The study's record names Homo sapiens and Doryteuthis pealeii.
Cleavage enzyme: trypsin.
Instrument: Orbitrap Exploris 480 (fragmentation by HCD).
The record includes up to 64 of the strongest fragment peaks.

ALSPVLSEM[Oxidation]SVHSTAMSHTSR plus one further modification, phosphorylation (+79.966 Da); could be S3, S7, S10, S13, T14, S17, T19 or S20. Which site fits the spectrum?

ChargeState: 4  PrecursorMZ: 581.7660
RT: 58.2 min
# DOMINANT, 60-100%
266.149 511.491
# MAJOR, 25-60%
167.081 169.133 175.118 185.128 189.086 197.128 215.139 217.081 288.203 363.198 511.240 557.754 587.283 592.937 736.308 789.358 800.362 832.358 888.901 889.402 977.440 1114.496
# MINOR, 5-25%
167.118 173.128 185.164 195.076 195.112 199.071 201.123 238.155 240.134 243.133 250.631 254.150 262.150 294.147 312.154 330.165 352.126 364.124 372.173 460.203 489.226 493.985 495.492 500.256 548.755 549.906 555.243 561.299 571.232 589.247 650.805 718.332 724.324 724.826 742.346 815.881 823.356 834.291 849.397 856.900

Modification at S3 explains y16+++ at 592.937, y15++ at 832.358 and y16++ at 888.901; modification at S7 does not. y16+++ at 592.937, y15++ at 832.358 and y16++ at 888.901: consistent with S3, not with S10. The signal assigned to y10++ at 557.754, y16++ at 888.901 and y9 at 977.440 is compatible with S3 and not with S13. The peptide is ALS[Phospho]PVLSEM[Oxidation]SVHSTAMSHTSR, with the modification on S3.

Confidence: very strong
Peak assignments: 889.402 (y16++ M+1); 175.118 (y1); 557.754 (y10++); 888.901 (y16++); 587.283 (y5); 977.440 (y9); 832.358 (y15++); 363.198 (y3); 800.362 (y15-CH4SO++); 1114.496 (y10); 592.937 (y16+++); 789.358 (y7); 185.128 (b2); 856.900 (y16-CH4SO++); 250.631 (y4++); 555.243 (y15+++); 294.147 (y5++); 312.154 (int. LSE-H2O); 254.150 (b3-H3PO4); 489.226 (y9++); 724.826 (y13++ M+1); 262.150 (y2); 724.324 (y13++); 167.118 (b2-H2O); 718.332 (y6); 493.985 (y18++++); 372.173 (y10+++); 500.256 (y4); 352.126 (b3); 548.755 (y10-H2O++); 823.356 (y15-H2O++); 650.805 (y12++); 364.124 (int. S[Phospho]PV); 330.165 (int. LSE)